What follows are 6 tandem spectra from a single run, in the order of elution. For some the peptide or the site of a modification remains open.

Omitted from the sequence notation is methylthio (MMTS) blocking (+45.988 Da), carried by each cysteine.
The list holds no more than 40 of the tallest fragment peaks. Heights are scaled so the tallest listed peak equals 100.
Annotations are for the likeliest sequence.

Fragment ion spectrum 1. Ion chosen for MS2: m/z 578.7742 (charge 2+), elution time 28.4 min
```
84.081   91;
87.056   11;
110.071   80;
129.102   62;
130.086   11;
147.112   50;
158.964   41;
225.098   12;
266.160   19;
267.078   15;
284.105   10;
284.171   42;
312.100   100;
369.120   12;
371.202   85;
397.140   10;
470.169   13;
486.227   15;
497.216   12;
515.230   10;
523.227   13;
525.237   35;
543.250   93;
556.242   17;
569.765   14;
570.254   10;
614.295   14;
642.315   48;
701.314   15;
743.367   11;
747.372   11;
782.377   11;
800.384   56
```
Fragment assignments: none
Assignment: not identified

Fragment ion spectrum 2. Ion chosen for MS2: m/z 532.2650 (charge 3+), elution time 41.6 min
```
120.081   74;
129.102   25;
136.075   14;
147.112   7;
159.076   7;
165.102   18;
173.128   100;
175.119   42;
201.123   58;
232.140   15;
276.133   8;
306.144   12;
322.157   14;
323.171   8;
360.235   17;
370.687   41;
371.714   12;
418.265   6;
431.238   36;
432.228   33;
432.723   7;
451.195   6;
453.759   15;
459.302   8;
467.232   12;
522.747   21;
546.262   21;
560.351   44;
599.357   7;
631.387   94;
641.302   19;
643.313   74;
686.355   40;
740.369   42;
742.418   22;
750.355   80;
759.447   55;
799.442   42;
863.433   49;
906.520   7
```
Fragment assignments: none
Assignment: no reliable match

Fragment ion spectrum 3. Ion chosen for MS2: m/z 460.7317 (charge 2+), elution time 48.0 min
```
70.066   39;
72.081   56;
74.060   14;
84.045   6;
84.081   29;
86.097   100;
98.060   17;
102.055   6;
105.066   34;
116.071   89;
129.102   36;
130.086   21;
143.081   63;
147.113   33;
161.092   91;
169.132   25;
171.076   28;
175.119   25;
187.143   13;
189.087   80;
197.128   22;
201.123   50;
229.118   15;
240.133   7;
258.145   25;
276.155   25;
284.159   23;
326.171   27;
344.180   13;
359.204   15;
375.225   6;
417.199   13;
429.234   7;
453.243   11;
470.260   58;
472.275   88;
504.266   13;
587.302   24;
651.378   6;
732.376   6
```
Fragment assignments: 147.113 y1 +K, 375.225 y3 +LD, 201.123 b2 +TV, 129.102 y1-H2O, 130.086 y1-NH3, 74.060 a1, 72.081 immonium V, 84.045 immonium E-H2O, 84.081 immonium K-NH3, 86.097 immonium L/I, 102.055 immonium E
Assignment: TVEESLDK
Posterior probability: 30%

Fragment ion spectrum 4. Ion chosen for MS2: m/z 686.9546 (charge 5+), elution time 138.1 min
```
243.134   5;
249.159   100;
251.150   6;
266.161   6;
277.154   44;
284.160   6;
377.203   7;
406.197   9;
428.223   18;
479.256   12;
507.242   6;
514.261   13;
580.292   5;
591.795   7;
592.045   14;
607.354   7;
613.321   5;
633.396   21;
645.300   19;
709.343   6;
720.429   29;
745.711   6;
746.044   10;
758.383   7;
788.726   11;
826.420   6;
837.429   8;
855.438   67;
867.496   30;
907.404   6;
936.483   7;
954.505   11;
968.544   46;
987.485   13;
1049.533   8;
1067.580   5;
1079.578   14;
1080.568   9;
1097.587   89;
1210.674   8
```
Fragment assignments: 377.203 y3 +TEK, 514.261 y4 +H, 645.300 y5 +M, 758.383 y6 +I, 855.438 y7 +P, 428.223 y7++, 954.505 y8 +V, 1067.580 y9 +I, 987.485 y16++, 479.256 b4, 607.354 b5 +K, 580.292 b9++, 1049.533 b17++, 745.711 b18+++ +H, 788.726 b19+++ +E, 826.420 b20+++ +I, 837.429 y7-H2O, 746.044 b18+++ isotope
Assignment: DLLHKPEYYGIKPEWIDHEIVPIMHTEK
Posterior probability: 99%
Mods: none | Elemental formula: C160H240N38O44S | Cleavages seen: 13 of 27 | Source protein: Leucine--tRNA ligase, cytoplasmic (CDC60, P26637) | Position in protein: 425-452 | Taxon: Saccharomyces cerevisiae | Residues the ladder does not order: D1-H4, P6-Y9, G10-K12, P13-D17, T26-K28
Probably co-isolated: YLETFSPYLLK (2+), giving 277.154 b2, 406.197 b3, 507.242 b4, 633.396 y5, 720.429 y6, 867.496 y7, 968.544 y8, 1097.587 y9, 1210.674 y10

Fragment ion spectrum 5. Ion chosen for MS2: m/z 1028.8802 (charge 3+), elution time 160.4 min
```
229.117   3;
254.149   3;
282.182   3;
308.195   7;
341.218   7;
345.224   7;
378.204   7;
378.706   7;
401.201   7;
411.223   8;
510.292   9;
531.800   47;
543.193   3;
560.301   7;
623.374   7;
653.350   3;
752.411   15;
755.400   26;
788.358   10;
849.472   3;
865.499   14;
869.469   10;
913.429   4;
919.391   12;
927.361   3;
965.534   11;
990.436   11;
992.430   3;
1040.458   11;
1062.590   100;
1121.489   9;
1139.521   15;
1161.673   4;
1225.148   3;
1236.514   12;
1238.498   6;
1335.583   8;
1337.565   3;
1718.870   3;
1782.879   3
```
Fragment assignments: none
Assignment: none found

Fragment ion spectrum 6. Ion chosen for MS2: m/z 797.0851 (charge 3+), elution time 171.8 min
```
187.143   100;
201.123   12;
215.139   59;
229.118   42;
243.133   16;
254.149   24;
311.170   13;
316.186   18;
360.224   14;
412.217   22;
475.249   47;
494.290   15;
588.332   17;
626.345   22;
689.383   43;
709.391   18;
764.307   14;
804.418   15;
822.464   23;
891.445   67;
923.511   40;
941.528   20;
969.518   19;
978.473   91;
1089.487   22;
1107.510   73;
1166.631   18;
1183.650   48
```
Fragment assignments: none
Assignment: none found

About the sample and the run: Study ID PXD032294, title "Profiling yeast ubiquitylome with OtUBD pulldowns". Sample origin: Saccharomyces cerevisiae. Experimental condition: material: whole cell lysate, affinity pulldown eluate; medium: YPD; time: mid-exponential phase. Proteins were proteolysed with trypsin. MS instrument: Q Exactive.